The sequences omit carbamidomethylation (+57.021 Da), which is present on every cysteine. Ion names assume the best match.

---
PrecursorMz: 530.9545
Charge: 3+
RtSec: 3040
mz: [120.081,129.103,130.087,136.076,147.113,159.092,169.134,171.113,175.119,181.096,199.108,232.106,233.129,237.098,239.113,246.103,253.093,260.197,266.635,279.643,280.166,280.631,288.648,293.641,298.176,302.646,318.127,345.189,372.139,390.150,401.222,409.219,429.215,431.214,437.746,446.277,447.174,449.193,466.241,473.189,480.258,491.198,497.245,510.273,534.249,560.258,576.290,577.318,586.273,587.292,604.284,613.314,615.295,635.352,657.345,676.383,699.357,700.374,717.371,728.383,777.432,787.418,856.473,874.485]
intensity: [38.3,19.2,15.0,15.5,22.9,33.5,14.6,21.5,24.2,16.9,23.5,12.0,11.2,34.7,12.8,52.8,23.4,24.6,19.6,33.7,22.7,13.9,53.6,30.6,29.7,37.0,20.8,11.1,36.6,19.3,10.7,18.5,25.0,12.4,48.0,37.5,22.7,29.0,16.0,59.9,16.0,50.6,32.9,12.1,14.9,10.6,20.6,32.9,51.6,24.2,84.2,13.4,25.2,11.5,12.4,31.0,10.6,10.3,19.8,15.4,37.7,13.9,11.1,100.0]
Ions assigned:
- y1, 147.113
- y2, 260.197
- y3, 446.277
- y4, 577.318
- y5, 676.383
- y6, 777.432
- y7, 874.485
- y7^2+, 437.746
- b2, 253.093
- b3, 390.150
- b4, 491.198
- b4^2+, 246.103
- b5, 604.284
- b5^2+, 302.646
- b6, 717.371
- y1-H2O, 129.103
- y1-NH3, 130.087
- y7-H2O, 856.473
- b3-H2O, 372.139
- b4-H2O, 473.189
- b4-H2O^2+, 237.098
- b5-H2O, 586.273
- b5-H2O^2+, 293.641
- b6-H2O, 699.357
- a5, 576.290
- int(PT-CO), 171.113
- int(PT-H2O), 181.096
- int(PT), 199.108
- int(HT), 239.113
- int(PTV-H2O), 280.166
- int(PTV), 298.176
- int(MW), 318.127
- int(PTVM), 429.215
- int(MWL), 431.214
- int(PTVMW), 615.295
- int(PTVMWL), 728.383
- imm. W, 159.092
Likeliest peptide: HDHTLIPTVMWLK
ID confidence: confident, 99%
Modifications: none; Formula: C74H115N19O18S; Monoisotopic mass: 1589.8388 Da; Precursor error: +1.8 ppm; Matched intensity: 69%; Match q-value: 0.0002; Neutral mass: 1589.842 Da; Order not shown by the fragments: H1-D2

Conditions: Sample source (organism): Bos taurus. Conditions of this sample: material: lens cortex (laser capture microdissected). The enzyme used for digestion was trypsin. The spectra come from Q Exactive Plus, and fragmentation was by HCD.